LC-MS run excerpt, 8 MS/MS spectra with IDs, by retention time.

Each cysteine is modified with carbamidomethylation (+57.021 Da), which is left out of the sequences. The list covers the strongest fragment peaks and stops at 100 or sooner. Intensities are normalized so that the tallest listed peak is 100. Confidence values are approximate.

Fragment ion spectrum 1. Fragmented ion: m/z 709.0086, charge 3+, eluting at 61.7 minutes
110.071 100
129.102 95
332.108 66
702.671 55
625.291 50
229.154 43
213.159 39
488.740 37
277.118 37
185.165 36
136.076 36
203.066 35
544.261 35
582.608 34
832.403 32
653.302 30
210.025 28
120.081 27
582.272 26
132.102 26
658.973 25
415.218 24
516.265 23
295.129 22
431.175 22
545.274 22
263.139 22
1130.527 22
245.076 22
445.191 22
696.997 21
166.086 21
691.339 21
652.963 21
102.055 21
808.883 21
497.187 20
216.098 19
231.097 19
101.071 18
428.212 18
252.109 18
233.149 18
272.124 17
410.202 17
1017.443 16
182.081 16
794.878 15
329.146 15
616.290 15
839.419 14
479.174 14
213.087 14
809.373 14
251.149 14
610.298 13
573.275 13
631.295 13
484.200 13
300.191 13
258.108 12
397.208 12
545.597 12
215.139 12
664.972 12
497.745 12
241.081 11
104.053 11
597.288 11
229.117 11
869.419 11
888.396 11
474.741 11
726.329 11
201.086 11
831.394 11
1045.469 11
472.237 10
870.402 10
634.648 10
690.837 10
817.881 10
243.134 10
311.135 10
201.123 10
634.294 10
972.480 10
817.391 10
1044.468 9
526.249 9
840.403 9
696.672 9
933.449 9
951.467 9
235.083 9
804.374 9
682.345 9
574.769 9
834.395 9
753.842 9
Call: EEKDIELHLESSSHQETL picked at isotope +1 [99%]
Peak labels: y1 +L at 132.102 | y2 +T at 233.149 | y8 at 888.396 | y9 +E at 1017.443 | y10 +L at 1130.527 | y11++ +H at 634.294 | y12++ +L at 690.837 | y15++ +DIE at 869.419 | y16++ +K at 933.449 | b8++ at 497.745 | b14++ at 817.881 | y2-H2O at 215.139 | y4-H2O at 472.237 | y8-H2O at 870.402 | y11-H2O++ at 625.291 | b2-H2O at 241.081 | b4-H2O at 484.200 | b5-H2O at 597.288 | b6-H2O at 726.329 | b7-H2O at 839.419 | b7-NH3 at 840.403 | b8-H2O++ at 488.740 | b9-H2O++ at 545.274 | b10-NH3++ at 610.298 | b14-H2O++ at 808.883 | b14-NH3++ at 809.373 | a1 at 102.055 | a2 at 231.097 | precursor-H2O+++ at 702.671 | imm. Q at 101.071 | imm. H at 110.071 | y12++ 13C at 691.339

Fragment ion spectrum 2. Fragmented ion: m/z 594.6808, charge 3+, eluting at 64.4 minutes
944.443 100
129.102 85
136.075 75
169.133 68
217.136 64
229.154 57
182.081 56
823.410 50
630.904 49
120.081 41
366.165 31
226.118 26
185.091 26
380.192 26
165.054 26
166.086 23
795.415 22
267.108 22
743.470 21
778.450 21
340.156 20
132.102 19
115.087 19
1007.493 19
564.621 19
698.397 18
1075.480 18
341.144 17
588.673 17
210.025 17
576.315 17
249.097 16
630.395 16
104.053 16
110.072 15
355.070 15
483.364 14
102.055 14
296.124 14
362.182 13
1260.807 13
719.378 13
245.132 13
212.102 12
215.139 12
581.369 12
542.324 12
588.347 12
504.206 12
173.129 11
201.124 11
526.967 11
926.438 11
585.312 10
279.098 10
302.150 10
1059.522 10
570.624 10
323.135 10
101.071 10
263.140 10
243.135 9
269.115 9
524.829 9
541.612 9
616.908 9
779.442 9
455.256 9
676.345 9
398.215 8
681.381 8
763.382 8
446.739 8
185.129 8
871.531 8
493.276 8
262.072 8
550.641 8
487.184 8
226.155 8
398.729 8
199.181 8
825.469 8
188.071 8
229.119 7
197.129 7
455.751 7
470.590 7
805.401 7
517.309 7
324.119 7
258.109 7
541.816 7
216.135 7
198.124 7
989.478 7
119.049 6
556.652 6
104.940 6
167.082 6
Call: KLKIPKNPELVPQNY picked at isotope +1 [90%]
Peak labels: y1 +Y at 182.081 | y2 +N at 296.124 | b4 at 483.364 | b9++ at 524.829 | b10++ +L at 581.369 | b11 +V at 1260.807 | b11++ at 630.904 | b13++ +PQ at 743.470 | y2-NH3 at 279.098 | y4-NH3 at 504.206 | precursor-H2O+++ at 588.347 | precursor-NH3+++ at 588.673 | imm. Q at 101.071 | imm. E at 102.055 | imm. Y at 136.075

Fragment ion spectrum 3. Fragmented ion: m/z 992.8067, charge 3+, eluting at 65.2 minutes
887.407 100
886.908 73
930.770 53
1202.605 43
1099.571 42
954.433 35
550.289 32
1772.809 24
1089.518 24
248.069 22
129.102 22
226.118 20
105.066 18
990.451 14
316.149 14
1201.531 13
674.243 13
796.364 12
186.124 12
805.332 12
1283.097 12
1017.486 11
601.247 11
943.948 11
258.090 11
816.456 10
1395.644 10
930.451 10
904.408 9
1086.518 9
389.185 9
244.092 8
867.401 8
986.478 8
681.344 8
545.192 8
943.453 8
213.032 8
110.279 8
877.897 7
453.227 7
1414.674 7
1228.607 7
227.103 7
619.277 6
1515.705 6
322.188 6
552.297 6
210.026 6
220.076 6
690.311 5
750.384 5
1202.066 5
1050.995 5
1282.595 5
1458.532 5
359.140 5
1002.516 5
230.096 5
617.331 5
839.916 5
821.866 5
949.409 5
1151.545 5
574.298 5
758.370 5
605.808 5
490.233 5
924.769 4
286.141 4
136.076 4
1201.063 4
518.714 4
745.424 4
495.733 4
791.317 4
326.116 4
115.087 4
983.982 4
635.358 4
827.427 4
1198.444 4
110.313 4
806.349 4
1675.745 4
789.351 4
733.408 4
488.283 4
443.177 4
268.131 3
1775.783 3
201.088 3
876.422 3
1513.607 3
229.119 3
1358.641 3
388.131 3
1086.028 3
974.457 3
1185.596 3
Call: GKPQYTEADVIPCTGEEPGEAKEREAL picked at isotope +2 [99%]
Peak labels: y4 at 488.283 | y5 +E at 617.331 | y6 +K at 745.424 | y7 +A at 816.456 | y9 +GE at 1002.516 | y10 +P at 1099.571 | y10++ at 550.289 | y11 +E at 1228.607 | y13 +GE at 1414.674 | y14 +T at 1515.705 | y14++ at 758.370 | y15 +C at 1675.745 | y16 +P at 1772.809 | y16++ at 886.908 | y17++ +I at 943.453 | y20++ +ADV at 1086.028 | y22++ +TE at 1201.063 | y23++ +Y at 1282.595 | b2 +GK at 186.124 | b5 +PQY at 574.298 | b9 at 990.451 | b9++ at 495.733 | b10 +V at 1089.518 | b11 +I at 1202.605 | y11-H2O++ at 605.808 | y16-H2O++ at 877.897 | y18-H2O++ at 983.982 | precursor-NH3+++ at 986.478 | int. ADV at 286.141 | int. PCT at 359.140 | int. PCTGEE at 674.243 | int. PQYTEA at 690.311 | imm. Y at 136.076 | y16++ 13C at 887.407 | y17++ 13C at 943.948 | y23++ 13C at 1283.097

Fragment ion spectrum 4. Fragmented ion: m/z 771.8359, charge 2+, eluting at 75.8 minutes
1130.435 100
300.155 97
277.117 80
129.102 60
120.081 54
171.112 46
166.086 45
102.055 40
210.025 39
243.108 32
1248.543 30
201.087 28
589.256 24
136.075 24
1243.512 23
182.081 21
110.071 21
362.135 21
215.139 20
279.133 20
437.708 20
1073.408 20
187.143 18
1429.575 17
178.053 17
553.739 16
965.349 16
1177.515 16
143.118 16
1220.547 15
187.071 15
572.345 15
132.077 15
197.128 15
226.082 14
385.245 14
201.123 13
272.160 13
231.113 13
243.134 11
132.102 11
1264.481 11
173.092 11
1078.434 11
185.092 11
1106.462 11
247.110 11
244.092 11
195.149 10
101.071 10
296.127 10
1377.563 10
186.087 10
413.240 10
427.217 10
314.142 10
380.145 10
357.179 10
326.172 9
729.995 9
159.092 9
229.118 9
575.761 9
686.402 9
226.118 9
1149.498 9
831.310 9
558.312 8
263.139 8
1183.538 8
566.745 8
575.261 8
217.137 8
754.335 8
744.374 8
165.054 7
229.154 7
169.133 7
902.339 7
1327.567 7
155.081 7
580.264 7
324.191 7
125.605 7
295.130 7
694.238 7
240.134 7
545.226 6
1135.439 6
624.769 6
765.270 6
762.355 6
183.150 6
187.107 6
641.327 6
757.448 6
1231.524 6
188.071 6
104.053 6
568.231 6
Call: IGEIGGNAEENAAEF plus a sodium ion in place of a proton (+21.982 Da), site not determined [90%]
Peak labels: y1 +F at 166.086 | y2 +E at 295.130 | y7 at 831.310 | y8 +A at 902.339 | y10 +GN at 1073.408 | y11 +G at 1130.435 | y12 +I at 1243.512 | y14 +GE at 1429.575 | b2 +IG at 171.112 | b3 +E at 300.155 | b4 +I at 413.240 | b7 +GGN at 641.327 | b11 at 1106.462 | b12 +A at 1177.515 | b13 +A at 1248.543 | b14 +E at 1377.563 | y2-H2O at 277.117 | b13-NH3 at 1231.524 | a2 at 143.118 | a3 at 272.160 | a4 at 385.245 | a13 at 1220.547 | int. GNA at 243.108 | int. GEIG at 357.179 | imm. E at 102.055 | imm. F at 120.081

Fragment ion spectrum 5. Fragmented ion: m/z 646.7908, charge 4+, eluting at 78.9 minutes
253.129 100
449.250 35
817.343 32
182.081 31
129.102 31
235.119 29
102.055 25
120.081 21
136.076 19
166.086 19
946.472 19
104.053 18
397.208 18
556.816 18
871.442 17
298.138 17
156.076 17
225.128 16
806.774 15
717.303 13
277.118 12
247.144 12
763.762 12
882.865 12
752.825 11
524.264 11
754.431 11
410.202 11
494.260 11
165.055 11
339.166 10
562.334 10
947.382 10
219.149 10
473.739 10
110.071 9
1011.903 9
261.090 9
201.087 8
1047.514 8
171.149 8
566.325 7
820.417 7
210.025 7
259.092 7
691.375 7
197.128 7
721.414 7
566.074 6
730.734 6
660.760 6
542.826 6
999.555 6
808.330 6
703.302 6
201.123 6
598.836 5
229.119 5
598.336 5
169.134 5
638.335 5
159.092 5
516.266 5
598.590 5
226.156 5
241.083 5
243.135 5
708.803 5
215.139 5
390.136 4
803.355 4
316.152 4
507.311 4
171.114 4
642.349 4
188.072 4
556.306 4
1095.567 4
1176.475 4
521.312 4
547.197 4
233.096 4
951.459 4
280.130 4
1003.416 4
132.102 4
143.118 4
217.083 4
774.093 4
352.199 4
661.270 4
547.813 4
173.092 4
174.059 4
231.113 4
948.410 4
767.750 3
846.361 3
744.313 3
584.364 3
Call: CDRDGNKSQDSGIAEMEELPVPH [99%]
Peak labels: y1 +H at 156.076 | y2 +P at 253.129 | y3 +V at 352.199 | y4 +P at 449.250 | y4++ at 225.128 | y5 +L at 562.334 | y6 +E at 691.375 | y7 +E at 820.417 | y8 +M at 951.459 | b4 at 547.197 | b7 +GNK at 846.361 | b10 +SQD at 1176.475 | b12++ +SG at 660.760 | b13++ +I at 717.303 | b14++ +A at 752.825 | b15++ +E at 817.343 | b16++ +M at 882.865 | b17++ +E at 947.382 | b18++ +E at 1011.903 | y2-H2O at 235.119 | b14-NH3++ at 744.313 | b15-H2O++ at 808.330 | imm. E at 102.055 | imm. M at 104.053 | imm. H at 110.071

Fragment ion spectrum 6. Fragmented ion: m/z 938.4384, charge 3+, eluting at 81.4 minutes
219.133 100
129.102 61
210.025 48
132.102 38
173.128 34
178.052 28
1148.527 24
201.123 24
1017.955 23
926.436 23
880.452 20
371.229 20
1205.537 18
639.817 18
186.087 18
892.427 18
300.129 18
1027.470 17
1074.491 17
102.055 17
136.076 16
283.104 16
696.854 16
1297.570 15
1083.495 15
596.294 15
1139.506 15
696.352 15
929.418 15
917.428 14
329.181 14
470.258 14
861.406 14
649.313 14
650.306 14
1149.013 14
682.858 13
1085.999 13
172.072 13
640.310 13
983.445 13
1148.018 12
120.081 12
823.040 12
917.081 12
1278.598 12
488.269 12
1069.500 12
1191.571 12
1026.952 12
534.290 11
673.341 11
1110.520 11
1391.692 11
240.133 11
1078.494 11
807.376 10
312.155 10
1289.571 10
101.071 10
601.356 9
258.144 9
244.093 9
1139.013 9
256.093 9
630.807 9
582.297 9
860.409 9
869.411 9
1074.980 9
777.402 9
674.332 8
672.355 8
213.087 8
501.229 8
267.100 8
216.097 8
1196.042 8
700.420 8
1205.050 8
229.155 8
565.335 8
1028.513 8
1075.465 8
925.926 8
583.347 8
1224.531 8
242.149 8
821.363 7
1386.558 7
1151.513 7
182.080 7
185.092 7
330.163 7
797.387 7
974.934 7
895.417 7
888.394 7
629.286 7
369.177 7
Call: KEIYDKDGELSISNEEDSLENGQSL picked at isotope +1 [99%]
Peak labels: y1 +L at 132.102 | y2 +S at 219.133 | b2 +KE at 258.144 | b3 +I at 371.229 | b4 +Y at 534.290 | b5 +D at 649.313 | b6 +K at 777.402 | b7 +D at 892.427 | b9 +GE at 1078.494 | b10 +L at 1191.571 | b10++ at 596.294 | b11 +S at 1278.598 | b11++ at 639.817 | b12 +I at 1391.692 | b12++ at 696.352 | b15++ +SNE at 861.406 | b16++ +E at 925.926 | b17++ +D at 983.445 | b18++ +S at 1026.952 | b19++ +L at 1083.495 | b20++ +E at 1148.018 | b21++ +N at 1205.050 | b23++ +GQ at 1297.570 | y2-H2O at 201.123 | y3-H2O at 329.181 | y3-NH3 at 330.163 | y5-NH3 at 501.229 | y6-H2O at 629.286 | b2-H2O at 240.133 | b11-H2O++ at 630.807 | b16-NH3++ at 917.428 | b17-NH3++ at 974.934 | b18-H2O++ at 1017.955 | b19-H2O++ at 1074.491 | b19-NH3++ at 1074.980 | b20-H2O++ at 1139.013 | b20-NH3++ at 1139.506 | b21-H2O++ at 1196.042 | b22-H2O++ at 1224.531 | int. NG at 172.072 | int. GQ at 186.087 | int. QS at 216.097 | int. NE at 244.093 | int. NGQ at 300.129 | imm. Q at 101.071 | imm. E at 102.055 | imm. Y at 136.076 | b12++ 13C at 696.854 | b20++ 13C at 1148.527

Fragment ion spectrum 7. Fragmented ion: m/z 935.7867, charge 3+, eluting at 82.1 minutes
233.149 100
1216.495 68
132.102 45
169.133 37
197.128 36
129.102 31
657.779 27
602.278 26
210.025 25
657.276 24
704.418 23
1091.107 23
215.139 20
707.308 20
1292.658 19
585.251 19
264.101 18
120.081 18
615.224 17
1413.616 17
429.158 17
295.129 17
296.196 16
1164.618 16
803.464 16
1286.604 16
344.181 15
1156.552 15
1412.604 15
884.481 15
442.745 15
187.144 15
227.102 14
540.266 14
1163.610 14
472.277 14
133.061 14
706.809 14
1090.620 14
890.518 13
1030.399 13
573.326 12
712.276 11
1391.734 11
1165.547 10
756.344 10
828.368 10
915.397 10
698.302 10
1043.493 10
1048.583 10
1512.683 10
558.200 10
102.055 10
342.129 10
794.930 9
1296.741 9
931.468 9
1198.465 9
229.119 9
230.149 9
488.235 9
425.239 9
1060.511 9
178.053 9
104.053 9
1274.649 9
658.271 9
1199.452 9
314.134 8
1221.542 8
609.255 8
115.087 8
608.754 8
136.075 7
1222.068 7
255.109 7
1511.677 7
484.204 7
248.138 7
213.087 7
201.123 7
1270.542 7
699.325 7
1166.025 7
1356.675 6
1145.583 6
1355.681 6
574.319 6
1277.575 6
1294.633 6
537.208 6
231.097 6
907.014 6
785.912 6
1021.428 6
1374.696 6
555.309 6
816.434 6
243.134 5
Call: TKEENPESDGEPVVEDGTSVKTLETL picked at isotope +2 [99%]
Peak labels: y1 +L at 132.102 | y2 +T at 233.149 | y6 at 704.418 | y8 +SV at 890.518 | y10 +GT at 1048.583 | y11 +D at 1163.610 | y12 +E at 1292.658 | y13 +V at 1391.734 | b2 +TK at 230.149 | b4 +EE at 488.235 | b5 +N at 602.278 | b6 +P at 699.325 | b7 +E at 828.368 | b8 +S at 915.397 | b11 +DGE at 1216.495 | b11++ at 608.754 | b12++ +P at 657.276 | b13 +V at 1412.604 | b13++ at 706.809 | b14 +V at 1511.677 | b14++ at 756.344 | y2-H2O at 215.139 | y3-H2O at 344.181 | y12-H2O at 1274.649 | y13-NH3 at 1374.696 | y15-NH3++ at 785.912 | b5-NH3 at 585.251 | b11-H2O at 1198.465 | b11-NH3 at 1199.452 | b13-NH3++ at 698.302 | b24-NH3++ at 1277.575 | int. PV-CO at 169.133 | int. PV at 197.128 | int. VE-CO at 201.123 | int. ET-H2O at 213.087 | int. PE at 227.102 | int. VE at 229.119 | int. ET at 231.097 | int. LE at 243.134 | int. PVV at 296.196 | int. PES at 314.134 | int. EPVV at 425.239 | int. PESD at 429.158 | int. KTLE at 472.277 | int. PVVED at 540.266 | int. PESDGE at 615.224 | imm. E at 102.055 | b11++ 13C at 609.255 | b12++ 13C at 657.779 | b13++ 13C at 707.308 | y11 13C at 1164.618 | b13 13C at 1413.616 | b14 13C at 1512.683

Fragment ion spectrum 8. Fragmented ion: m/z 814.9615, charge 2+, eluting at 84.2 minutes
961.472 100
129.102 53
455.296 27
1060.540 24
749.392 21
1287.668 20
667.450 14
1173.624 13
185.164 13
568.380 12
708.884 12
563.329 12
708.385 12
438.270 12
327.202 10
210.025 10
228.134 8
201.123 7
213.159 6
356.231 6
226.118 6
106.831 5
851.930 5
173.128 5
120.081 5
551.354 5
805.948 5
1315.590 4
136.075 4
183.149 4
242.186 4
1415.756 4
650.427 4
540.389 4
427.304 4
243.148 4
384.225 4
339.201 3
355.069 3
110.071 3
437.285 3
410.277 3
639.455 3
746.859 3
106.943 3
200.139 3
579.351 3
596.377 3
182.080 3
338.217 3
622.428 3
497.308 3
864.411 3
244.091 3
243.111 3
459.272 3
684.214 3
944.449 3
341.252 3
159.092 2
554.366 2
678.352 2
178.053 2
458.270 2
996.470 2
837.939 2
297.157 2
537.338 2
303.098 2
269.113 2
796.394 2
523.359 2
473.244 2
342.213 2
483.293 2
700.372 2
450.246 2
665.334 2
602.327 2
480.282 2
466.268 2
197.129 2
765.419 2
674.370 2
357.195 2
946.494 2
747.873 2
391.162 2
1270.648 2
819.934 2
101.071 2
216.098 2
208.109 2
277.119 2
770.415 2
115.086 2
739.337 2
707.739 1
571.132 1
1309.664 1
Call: VIKNLVPDADIQRF picked at isotope +1 [99%]
Peak labels: y3 +QRF at 450.246 | y4 +I at 563.329 | y5 +D at 678.352 | y6 +A at 749.392 | y7 +D at 864.411 | y8 +P at 961.472 | y9 +V at 1060.540 | y10 +L at 1173.624 | y11 +N at 1287.668 | y12 +K at 1415.756 | y12++ at 708.385 | b2 +VI at 213.159 | b3 +K at 341.252 | b4 +N at 455.296 | b5 +L at 568.380 | b6 +V at 667.450 | y8-NH3 at 944.449 | y11-NH3 at 1270.648 | b4-H2O at 437.285 | b4-NH3 at 438.270 | b5-NH3 at 551.354 | b6-NH3 at 650.427 | a2 at 185.164 | a4 at 427.304 | a5 at 540.389 | a6 at 639.455 | precursor-NH3++ at 805.948 | int. VP at 197.129 | int. NL-CO at 200.139 | int. NL at 228.134 | int. IK at 242.186 | int. NLV at 327.202 | int. IKN at 356.231 | imm. Q at 101.071 | imm. F at 120.081 | y12++ 13C at 708.884

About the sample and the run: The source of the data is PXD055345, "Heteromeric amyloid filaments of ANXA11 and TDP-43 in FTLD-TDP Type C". Organism(s): Homo sapiens. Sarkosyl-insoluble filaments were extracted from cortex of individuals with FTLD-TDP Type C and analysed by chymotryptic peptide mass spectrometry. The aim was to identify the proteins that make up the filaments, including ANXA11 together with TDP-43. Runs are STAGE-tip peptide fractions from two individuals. Protease: chymotrypsin. Recorded with HCD fragmentation (instrument: Q Exactive Plus).